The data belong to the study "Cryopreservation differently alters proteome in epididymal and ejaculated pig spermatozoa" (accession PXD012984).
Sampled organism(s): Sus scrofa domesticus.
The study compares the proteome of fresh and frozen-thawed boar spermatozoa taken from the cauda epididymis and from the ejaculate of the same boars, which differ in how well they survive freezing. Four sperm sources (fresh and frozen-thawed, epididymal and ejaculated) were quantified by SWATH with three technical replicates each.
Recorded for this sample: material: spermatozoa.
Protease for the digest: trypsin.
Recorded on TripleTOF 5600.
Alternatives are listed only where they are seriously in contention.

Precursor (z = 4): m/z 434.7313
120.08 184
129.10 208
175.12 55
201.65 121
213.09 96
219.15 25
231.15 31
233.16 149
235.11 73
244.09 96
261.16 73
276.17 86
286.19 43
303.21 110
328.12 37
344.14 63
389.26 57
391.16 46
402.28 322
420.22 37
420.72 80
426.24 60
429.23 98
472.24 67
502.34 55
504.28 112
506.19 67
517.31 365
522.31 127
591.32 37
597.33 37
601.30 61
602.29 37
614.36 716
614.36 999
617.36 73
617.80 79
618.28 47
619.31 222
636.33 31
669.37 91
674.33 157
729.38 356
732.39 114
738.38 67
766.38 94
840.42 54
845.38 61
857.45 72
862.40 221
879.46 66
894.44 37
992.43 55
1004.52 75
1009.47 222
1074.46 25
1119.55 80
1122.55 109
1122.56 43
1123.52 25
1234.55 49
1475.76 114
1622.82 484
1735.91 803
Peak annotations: 175.12 y1 +R, 303.21 y2 +K, 402.28 y3 +V, 201.65 y3^2+, 517.31 y4 +D, 614.36 y5 +P, 729.38 y6 +D, 857.45 y7 +Q, 429.23 y7^2+, 1004.52 y8 +F, 1119.55 y9 +D, 1234.55 y10 +D, 617.80 y10^2+, 674.33 y11^2+ +I, 1475.76 y12 +K, 738.38 y12^2+, 1622.82 y13 +F, 261.16 b2 +LF, 389.26 b3 +K, 502.34 b4 +I, 617.36 b5 +D, 732.39 b6 +D, 879.46 b7 +F, 1122.55 b9 +QD, 286.19 y2-17, 597.33 y5-17, 840.42 y7-17, 420.22 y7-18^2+, 601.30 b10-18^2+, 233.16 a2, 1735.91 prec, 213.09 internal DP, 244.09 internal QD, 276.17 internal FK, 391.16 internal DFQ, 472.24 internal KIDD, 504.28 internal FKID, 506.19 internal DDFQ, 120.08 Imm-F
Proposed peptides:
- LFKIDDFQDPDVKR	firm
PTMs: none | Mass error: +1.2 ppm | Explained intensity: 66% | Measured neutral mass: 1734.896 Da | Order not shown by the fragments: none